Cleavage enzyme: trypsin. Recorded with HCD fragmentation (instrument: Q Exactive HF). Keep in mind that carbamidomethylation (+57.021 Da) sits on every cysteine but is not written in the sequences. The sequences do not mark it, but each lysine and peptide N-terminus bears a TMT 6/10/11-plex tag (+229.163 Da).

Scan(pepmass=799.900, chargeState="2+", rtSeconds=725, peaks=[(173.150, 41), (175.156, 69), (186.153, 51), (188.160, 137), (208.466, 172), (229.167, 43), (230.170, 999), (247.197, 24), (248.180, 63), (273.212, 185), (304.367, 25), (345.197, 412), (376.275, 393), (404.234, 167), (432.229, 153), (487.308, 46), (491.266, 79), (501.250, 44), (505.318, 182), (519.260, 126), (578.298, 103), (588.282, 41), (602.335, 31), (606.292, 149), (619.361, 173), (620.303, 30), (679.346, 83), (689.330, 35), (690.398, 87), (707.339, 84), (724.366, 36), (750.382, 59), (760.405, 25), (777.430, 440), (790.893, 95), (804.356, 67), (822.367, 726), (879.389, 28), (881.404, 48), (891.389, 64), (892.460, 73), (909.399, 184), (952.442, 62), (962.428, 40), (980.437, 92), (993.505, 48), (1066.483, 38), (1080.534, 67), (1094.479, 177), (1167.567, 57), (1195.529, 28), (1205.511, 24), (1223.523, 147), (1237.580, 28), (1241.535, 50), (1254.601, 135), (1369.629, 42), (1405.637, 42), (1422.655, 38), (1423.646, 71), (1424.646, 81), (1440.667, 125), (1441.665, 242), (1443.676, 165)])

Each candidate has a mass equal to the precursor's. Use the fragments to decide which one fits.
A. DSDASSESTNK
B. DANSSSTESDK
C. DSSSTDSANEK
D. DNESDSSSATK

The answer is C. Matched fragment ions of the b and y series: 6 for A, 4 for B, 20 for C and 5 for D.

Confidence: confident
Matched peaks: 230.17 [tag ion], 345.20 [b1], 376.28 [y1], 404.23 [a2], 432.23 [b2], 487.31 [y2-H2O], 491.27 [a3], 501.25 [b3-H2O], 505.32 [y2], 519.26 [b3], 578.30 [a4], 588.28 [b4-H2O], 602.34 [y3-NH3], 606.29 [b4], 619.36 [y3], 679.35 [a5], 689.33 [b5-H2O], 690.40 [y4], 707.34 [b5], 760.41 [y5-NH3], 777.43 [y5], 790.89 [p-H2O^2], 804.36 [b6-H2O], 822.37 [b6], 881.40 [a7], 891.39 [b7-H2O], 892.46 [y6], 909.40 [b7], 952.44 [a8], 962.43 [b8-H2O], 980.44 [b8], 993.51 [y7], 1066.48 [a9], 1080.53 [y8], 1094.48 [b9], 1167.57 [y9], 1195.53 [a10], 1205.51 [b10-H2O], 1223.52 [b10], 1237.58 [y10-NH3], 1254.60 [y10]